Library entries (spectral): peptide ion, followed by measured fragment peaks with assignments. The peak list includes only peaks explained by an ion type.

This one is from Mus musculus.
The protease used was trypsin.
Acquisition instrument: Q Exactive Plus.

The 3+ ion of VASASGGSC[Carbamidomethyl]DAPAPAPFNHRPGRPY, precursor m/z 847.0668
228.097 [5] SAS-H2O internal
240.134 [34] b3-H2O
246.108 [6] SAS internal
258.145 [26] b3
301.187 [3] a4
311.171 [18] b4-H2O
317.146 [2] ASAS internal
329.184 [2] b4
363.096 [2] SC[Carbamidomethyl]D internal
398.203 [7] b5-H2O
589.308 [16] y5
599.277 [2] b8-H2O
620.819 [17] y10(2+)
696.355 [2] y12-NH3(2+)
704.866 [35] y12(2+)
740.384 [7] y13(2+)
740.885 [9] y13(2+) 13C
780.396 [7] y14-NH3(2+)
788.910 [100] y14(2+)
815.916 [6] y15-NH3(2+)
824.428 [76] y15(2+)
881.941 [17] y16(2+)
892.342 [4] b10
945.378 [2] b11-H2O
961.954 [14] y17(2+)
996.469 [2] y18-H2O(2+)
1005.470 [14] y18(2+)
1033.988 [20] y19(2+)
1053.982 [6] y20-NH3(2+)
1062.495 [34] y20(2+)
1097.507 [8] y21-NH3(2+)
1106.012 [52] y21(2+)
1131.482 [2] b13
1141.529 [15] y22(2+)
1185.048 [31] y23(2+)
1220.573 [11] y24(2+)
1223.606 [2] y10-NH3
How sure: almost certain